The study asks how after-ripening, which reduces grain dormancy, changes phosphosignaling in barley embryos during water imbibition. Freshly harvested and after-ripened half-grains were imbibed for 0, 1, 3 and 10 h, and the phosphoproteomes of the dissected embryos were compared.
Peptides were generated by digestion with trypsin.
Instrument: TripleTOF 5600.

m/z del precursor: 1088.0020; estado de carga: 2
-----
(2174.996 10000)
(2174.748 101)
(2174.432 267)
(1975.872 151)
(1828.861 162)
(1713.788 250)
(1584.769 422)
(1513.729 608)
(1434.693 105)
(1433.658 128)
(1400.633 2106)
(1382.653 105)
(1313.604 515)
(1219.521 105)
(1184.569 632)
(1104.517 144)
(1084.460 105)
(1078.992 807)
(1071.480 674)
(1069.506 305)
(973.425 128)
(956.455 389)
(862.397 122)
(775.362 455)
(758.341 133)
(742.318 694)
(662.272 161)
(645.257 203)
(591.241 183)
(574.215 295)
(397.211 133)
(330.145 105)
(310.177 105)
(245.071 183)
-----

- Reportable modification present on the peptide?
  No.

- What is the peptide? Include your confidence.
  QAFDEAISELDTLSEESYK
Assignment confidence: 0.99

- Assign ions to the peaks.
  {"2174.996": "parent", "1400.633": "y12", "1078.992": "parent-H2O^2", "742.318": "y6", "1071.480": "y9", "1184.569": "y10", "1513.729": "y13", "1313.604": "y11", "775.362": "b7", "1584.769": "y14", "956.455": "y8", "574.215": "b5-NH3", "1713.788": "y15", "645.257": "b6-NH3", "591.241": "b5", "1828.861": "y16", "662.272": "b6", "1975.872": "y17", "1104.517": "b10", "758.341": "b7-NH3", "397.211": "y3", "973.425": "b9-H2O", "1433.658": "b13", "862.397": "b8", "310.177": "y2", "330.145": "b3-NH3", "1382.653": "y12-H2O"}